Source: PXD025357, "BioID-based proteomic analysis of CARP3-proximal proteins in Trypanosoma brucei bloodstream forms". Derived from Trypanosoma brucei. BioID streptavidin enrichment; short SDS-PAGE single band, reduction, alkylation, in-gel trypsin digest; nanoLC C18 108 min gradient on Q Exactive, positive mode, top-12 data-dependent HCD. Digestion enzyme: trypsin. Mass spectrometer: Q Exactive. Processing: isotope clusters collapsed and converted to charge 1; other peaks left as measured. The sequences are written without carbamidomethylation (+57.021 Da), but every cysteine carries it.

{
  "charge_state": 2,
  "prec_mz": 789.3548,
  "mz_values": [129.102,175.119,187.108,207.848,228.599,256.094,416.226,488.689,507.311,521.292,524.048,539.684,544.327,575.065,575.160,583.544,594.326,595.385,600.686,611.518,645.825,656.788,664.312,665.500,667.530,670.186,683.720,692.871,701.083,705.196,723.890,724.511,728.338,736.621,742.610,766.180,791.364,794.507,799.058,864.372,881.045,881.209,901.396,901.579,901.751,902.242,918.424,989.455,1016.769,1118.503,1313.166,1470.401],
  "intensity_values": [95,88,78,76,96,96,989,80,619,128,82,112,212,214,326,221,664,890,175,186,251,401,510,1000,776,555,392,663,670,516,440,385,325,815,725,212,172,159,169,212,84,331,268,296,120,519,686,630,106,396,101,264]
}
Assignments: y1 +R (175.119), y4 +GPS (416.226), y9 (918.424), y10 +A (989.455), y11 +E (1118.503), b2 +VS (187.108), y9-NH3 (901.396)
Putative IDs: {"VSGSEEAQSATDGPSR": "90%"}
Mods: none; Molecular formula: C61H100N20O29; Precursor mass error: -0.9 ppm; Bonds covered: 6 of 15; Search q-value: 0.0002; Stretches of unproven order: V1-S2, G3-E5, Q8-D12, G13-S15